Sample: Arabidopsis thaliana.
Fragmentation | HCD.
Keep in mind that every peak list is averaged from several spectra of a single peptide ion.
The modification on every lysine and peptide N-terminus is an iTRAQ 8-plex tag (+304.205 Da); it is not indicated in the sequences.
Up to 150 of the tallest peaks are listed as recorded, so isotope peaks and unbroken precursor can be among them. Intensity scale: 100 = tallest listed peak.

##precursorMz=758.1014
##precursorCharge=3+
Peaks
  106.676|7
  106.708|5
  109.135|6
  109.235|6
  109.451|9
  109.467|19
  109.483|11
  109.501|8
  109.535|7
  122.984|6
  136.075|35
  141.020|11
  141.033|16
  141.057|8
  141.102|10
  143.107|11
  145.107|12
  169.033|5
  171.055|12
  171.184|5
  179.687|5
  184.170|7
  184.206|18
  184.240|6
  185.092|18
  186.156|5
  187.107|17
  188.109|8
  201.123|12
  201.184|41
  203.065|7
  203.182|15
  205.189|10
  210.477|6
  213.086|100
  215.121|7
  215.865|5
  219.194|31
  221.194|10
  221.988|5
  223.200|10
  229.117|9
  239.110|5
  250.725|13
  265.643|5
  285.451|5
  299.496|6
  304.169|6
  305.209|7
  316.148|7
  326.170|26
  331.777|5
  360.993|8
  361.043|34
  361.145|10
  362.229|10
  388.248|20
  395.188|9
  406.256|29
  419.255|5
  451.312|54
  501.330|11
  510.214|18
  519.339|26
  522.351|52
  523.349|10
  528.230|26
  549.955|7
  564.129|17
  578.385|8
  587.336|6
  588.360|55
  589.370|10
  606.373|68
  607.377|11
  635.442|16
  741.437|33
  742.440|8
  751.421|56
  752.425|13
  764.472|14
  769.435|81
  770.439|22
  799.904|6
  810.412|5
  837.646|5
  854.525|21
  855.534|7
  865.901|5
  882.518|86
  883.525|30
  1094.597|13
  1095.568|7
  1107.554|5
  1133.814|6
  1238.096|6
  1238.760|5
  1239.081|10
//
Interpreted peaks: 451.312 = y1 +K; 522.351 = y2 +A; 635.442 = y3 +L; 764.472 = y4 +E; 406.256 = b1 +T; 519.339 = b2 +L; 606.373 = b3 +S; 769.435 = b4 +Y; 882.518 = b5 +L; 1094.597 = b7 +PD; 501.330 = b2-H2O; 588.360 = b3-H2O; 751.421 = b4-H2O; 578.385 = a3; 741.437 = a4; 854.525 = a5; 185.092 = int PD-CO; 201.123 = int LS; 203.065 = int SD; 213.086 = int PD; 229.117 = int DL; 316.148 = int DLS; 326.170 = int LPD; 528.230 = int PDLSD; 136.075 = Y immonium; 305.209 = intact tag; 523.349 = y2 13C; 589.370 = b3-H2O 13C; 607.377 = b3 13C; 742.440 = a4 13C; 752.425 = b4-H2O 13C; 770.439 = b4 13C; 855.534 = a5 13C; 883.525 = b5 13C
Leading candidate: TLSYLPDLSDVELAK (99%)
Mods: only the fixed ones
Elemental formula: C89[13C]14H170N22[15N]2O32
Explained intensity: 61%
Backbone bonds with an ion: 10 of 14
Order taken from the database: P6-D7, L8-V11